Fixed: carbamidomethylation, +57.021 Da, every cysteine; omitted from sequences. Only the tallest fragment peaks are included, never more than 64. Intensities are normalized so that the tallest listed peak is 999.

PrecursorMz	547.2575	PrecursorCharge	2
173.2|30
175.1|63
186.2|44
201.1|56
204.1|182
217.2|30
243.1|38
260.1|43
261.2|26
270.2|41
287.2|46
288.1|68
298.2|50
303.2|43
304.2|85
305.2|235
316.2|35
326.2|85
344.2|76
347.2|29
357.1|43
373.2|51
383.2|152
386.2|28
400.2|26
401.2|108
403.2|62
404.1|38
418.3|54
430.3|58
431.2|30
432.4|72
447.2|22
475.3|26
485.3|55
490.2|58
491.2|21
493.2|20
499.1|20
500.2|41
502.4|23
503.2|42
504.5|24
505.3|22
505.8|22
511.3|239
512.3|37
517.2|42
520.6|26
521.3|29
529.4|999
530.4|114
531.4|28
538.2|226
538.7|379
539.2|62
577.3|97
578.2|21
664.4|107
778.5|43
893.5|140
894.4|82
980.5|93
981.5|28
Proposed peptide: ISDNSSSVER [very high]
Modifications: none; Molecular formula: C42H72N14O20; Calculated mass: 1092.5047 Da; Share of listed intensity explained: 34%; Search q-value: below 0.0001; Observed mass: 1092.500 Da
Fragment ions: 173.2: a2, 175.1: y1, 201.1: b2, 287.2: y2-NH3, 288.1: a3, 298.2: b3-H2O, 304.2: y2, 316.2: b3, 386.2: y3-NH3, 403.2: y3, 430.3: b4, 490.2: y4, 491.2: y4 isotope, 499.1: b5-H2O, 500.2: b5-NH3, 517.2: b5, 538.7: prec-H2O^2+, 577.3: y5, 578.2: y5 isotope, 664.4: y6, 778.5: y7, 893.5: y8, 894.4: y8 isotope, 980.5: y9, 981.5: y9 isotope

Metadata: Sample source (organism): Prymnesium parvum. Sample conditions: strain: 12B1; material: lyophilized cell pellet; extract: tryptic peptides (urea/SDS lysate). Enzymatic digestion was performed using trypsin. Peptides were fragmented with CID and the spectra were recorded on Orbitrap Fusion. Fragment masses are of low resolution, good to about 0.5 m/z.